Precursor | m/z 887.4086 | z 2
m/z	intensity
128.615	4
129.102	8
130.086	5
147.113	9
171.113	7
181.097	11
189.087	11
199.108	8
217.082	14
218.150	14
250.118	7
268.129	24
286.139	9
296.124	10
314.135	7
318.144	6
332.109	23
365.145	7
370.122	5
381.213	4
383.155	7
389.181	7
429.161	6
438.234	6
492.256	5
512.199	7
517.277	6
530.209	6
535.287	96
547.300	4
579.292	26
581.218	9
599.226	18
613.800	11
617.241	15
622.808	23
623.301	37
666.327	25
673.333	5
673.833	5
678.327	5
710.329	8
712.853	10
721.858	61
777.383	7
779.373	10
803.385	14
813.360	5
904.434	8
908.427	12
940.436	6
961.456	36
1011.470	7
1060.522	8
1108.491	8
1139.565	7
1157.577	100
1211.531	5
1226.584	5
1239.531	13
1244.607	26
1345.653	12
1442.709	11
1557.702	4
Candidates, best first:
  SEDPTSPVGTHMPGYAK 0.99
PTMs: none; Intensity explained: 89%; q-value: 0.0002; From protein: TonB-dependent siderophore receptor (PBR_0438, D8DUF8); Observed mass: 1772.803 Da
Labelled peaks: 129.102 (y1-H2O), 130.086 (y1-NH3), 147.113 (y1), 171.113 (internal-PT-CO), 181.097 (internal-PT-H2O), 189.087 (a2), 199.108 (internal-PT), 217.082 (b2), 218.150 (y2), 268.129 (internal-PTS-H2O), 286.139 (internal-PTS), 296.124 (internal-DPT-H2O), 314.135 (internal-DPT), 318.144 (internal-PGY), 332.109 (b3), 381.213 (y3), 389.181 (internal-PGYA), 429.161 (b4), 438.234 (y4), 492.256 (internal-PVGTH), 512.199 (b5-H2O), 530.209 (b5), 535.287 (y5), 579.292 (y11++), 599.226 (b6-H2O), 613.800 (y12-H2O++), 617.241 (b6), 622.808 (y12++), 623.301 (internal-PVGTHM), 666.327 (y6), 673.333 (y13++), 673.833 (y13++ M+1), 712.853 (y14-H2O++), 721.858 (y14++), 779.373 (y15++), 803.385 (y7), 813.360 (b8), 904.434 (y8), 961.456 (y9), 1060.522 (y10), 1108.491 (b11), 1139.565 (y11-H2O), 1157.577 (y11), 1211.531 (a12), 1239.531 (b12), 1244.607 (y12), 1345.653 (y13), 1442.709 (y14)

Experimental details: Taxonomy: Segatella baroniae B14. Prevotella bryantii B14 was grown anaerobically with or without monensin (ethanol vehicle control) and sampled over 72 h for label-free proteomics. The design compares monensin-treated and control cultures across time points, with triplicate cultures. The sample: strain: B14; material: cells; medium: M2-B. Proteolytic enzyme: trypsin. MS/MS on Q Exactive HF, fragmentation by HCD.